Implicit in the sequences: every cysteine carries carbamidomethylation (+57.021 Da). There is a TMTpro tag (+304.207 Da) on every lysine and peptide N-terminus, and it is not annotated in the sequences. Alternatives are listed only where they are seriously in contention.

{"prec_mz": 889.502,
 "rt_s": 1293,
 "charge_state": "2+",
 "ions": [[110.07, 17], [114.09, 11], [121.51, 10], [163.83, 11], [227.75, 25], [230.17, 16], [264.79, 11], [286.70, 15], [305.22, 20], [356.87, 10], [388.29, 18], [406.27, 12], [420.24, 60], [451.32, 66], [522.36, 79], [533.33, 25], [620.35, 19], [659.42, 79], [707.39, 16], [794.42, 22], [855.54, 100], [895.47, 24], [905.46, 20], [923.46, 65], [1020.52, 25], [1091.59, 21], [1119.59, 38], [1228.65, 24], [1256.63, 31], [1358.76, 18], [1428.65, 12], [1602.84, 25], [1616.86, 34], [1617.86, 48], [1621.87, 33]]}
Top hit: DLSSSEPVHAK
Posterior probability: 99%
Alternatives: none
Mods: only the fixed ones
Theoretical neutral mass: 1776.9867 Da
Cleavages seen: 10 of 10
Protein: Nucleolar complex protein 3 homolog (NOC3L, Q8WTT2)
Species: Homo sapiens
Precursor neutral mass: 1776.989 Da
Stretches of unproven order: none
Peak annotations: 855.54 is y5, 522.36 is y2, 659.42 is y3, 451.32 is y1, 923.46 is b6, 420.24 is b1, 1119.59 is b8, 1020.52 is b7, 533.33 is b2, 895.47 is a6, 1228.65 is y9-NH3, 794.42 is b5, 1091.59 is a8, 905.46 is b6-H2O, 305.22 is cleaved tag, 620.35 is b3, 1358.76 is y10, 110.07 is Imm-H, 707.39 is b4

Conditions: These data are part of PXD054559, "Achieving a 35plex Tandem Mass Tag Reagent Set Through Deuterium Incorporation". organism=Homo sapiens. Cleaved with trypsin. Method used for fragmentation: HCD.